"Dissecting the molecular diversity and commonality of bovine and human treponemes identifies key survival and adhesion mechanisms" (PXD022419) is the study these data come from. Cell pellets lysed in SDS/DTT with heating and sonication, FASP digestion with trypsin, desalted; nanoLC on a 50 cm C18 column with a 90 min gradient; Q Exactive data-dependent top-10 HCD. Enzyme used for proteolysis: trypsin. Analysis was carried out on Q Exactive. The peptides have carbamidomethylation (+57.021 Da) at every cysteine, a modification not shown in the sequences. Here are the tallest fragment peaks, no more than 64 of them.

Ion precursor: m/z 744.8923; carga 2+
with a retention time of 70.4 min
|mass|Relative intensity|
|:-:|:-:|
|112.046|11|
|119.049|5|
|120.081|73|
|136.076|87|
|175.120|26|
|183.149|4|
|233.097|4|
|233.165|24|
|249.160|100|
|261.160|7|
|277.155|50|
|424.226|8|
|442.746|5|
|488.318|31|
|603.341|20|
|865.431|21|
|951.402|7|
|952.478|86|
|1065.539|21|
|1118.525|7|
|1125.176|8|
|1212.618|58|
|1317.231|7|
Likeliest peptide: YIFLSFDDVLTR (99%)
Chemical formula: C71H105N15O20; Calculated monoisotopic mass: 1487.7660 Da; Error: +2.7 ppm; Source protein: DUF4912 domain-containing protein (TPE_1104, S5ZTY4); Measured neutral mass: 1487.770 Da
Assignments:
  249.160 a2
  136.076 imm(Y)
  952.478 y8
  120.081 imm(F)
  1212.618 y10
  277.155 b2
  488.318 y4
  175.120 y1
  233.165 int(IF-CO)
  1065.539 y9
  865.431 y7
  603.341 y5
  424.226 b3
  261.160 int(IF)